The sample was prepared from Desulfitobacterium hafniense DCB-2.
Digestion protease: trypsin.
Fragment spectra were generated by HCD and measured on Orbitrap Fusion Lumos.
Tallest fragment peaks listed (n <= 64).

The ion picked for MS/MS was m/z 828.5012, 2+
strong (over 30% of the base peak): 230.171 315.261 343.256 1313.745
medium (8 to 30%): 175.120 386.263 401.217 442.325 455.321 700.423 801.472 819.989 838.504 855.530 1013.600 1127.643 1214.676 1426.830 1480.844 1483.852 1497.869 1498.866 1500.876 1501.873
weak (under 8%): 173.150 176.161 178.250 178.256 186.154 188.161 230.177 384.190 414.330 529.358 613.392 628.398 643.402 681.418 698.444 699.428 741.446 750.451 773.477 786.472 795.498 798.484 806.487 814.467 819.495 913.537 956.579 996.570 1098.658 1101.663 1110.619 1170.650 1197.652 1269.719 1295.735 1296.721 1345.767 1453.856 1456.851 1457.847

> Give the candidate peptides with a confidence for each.
[+229.1629]-IVSNGTPK[+229.1629]PER (99%)

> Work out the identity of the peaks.
175.120	y1
401.217	y3
855.530	y5
956.579	y6
1013.600	y7
1127.643	y8
1214.676	y9
1313.745	y10
343.256	b1
442.325	b2
529.358	b3
643.402	b4
700.423	b5
801.472	b6
628.398	b8²⁺
741.446	b10²⁺
384.190	y3-NH3
838.504	y5-NH3
996.570	y7-NH3
1110.619	y8-NH3
1197.652	y9-NH3
1295.735	y10-H2O
1296.721	y10-NH3
315.261	a1
414.330	a2
773.477	a6
819.495	precursor-H2O²⁺
819.989	precursor-NH3²⁺
455.321	internal PK[+229.1629]
613.392	internal GTPK[+229.1629]
681.418	internal PK[+229.1629]PE
230.171	whole tag

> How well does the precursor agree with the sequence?
Calculation gives m/z 828.4959, hence an error of +6.4 ppm.